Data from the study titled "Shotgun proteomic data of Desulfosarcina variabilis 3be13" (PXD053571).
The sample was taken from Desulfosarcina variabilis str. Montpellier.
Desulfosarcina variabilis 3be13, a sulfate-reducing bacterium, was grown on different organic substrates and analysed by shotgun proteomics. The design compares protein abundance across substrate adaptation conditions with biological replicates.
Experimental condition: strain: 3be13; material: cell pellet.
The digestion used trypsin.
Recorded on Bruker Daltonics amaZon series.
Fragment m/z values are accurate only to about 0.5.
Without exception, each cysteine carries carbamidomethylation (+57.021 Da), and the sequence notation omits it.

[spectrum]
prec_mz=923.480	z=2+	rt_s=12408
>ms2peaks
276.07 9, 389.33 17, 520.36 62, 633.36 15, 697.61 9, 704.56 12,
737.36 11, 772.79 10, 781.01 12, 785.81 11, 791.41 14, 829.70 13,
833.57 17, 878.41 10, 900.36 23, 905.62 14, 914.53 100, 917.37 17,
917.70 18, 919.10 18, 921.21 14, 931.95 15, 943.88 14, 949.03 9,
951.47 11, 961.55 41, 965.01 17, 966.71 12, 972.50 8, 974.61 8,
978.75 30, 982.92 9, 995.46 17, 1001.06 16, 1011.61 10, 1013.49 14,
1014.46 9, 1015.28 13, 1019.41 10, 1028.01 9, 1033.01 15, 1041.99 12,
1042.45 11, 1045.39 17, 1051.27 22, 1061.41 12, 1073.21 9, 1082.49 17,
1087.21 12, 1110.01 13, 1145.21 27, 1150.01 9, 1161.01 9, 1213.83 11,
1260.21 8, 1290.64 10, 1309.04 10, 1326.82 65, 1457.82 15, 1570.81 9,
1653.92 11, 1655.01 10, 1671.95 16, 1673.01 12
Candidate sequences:
1) IDLITSELQEAIMLTR, probability 99%
Chemical formula: C80H140N20O27S; Theoretical neutral mass: 1844.9918 Da; Share of listed intensity explained: 42%
Peak identities:
* 914.53 = precursor-H2O^2
* 1326.82 = b12
* 520.36 = y4
* 961.55 = y8
* 389.33 = y3
* 833.57 = y7
* 1671.95 = b15
* 1457.82 = b13
* 633.36 = y5
* 1013.49 = b9
* 1673.01 = b15 13C
* 704.56 = y6
* 1653.92 = b15-H2O
* 1213.83 = b11
* 1655.01 = b15-H2O 13C
* 1290.64 = y11
* 1570.81 = b14
* 1014.46 = b9 13C